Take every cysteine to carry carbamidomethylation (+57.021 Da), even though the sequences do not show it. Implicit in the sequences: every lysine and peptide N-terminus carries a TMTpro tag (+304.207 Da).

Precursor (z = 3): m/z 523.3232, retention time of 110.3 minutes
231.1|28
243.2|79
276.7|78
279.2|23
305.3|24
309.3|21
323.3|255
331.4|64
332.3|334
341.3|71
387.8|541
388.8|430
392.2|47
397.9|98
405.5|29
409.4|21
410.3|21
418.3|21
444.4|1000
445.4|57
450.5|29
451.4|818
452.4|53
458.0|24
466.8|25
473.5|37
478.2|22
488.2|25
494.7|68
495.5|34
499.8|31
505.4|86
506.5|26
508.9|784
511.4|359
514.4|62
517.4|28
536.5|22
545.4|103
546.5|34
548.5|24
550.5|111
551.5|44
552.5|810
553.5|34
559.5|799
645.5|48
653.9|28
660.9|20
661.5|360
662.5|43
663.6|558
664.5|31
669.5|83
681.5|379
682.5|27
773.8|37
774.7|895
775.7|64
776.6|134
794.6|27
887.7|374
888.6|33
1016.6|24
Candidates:
#1 LQDLLETK (confident)
Mods: only the fixed ones
Elemental formula: C58[13C]14H124N12[15N]4O21
Mass error: -0.0 ppm
Intensity explained: 68%
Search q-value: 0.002
Observed mass: 1566.948 Da
Order taken from the database: L1-D3
Identified fragments: b4^2 = 387.8, y4^2 = 397.9, b5^2 = 444.4, y1 = 451.4, y1 13C = 452.4, b6^2 = 508.9, b7-H2O^2 = 550.5, y2 = 552.5, y2 13C = 553.5, b7^2 = 559.5, b3 = 661.5, b3 13C = 662.5, y3 = 681.5, y3 13C = 682.5, b4 = 774.7, b4 13C = 775.7, y4-H2O = 776.6, y4 = 794.6, b5 = 887.7, b5 13C = 888.6

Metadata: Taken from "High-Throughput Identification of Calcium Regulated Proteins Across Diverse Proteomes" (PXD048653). Organism: Homo sapiens. The sample: strain: HEK293T; material: cell lysate, soluble fraction after heating; treatment: thermal gradient 42-62 °C (PISA). Enzyme: trypsin. How were the spectra acquired? On Orbitrap Eclipse, using CID. Fragments were measured at unit resolution, so match them within 0.5 m/z.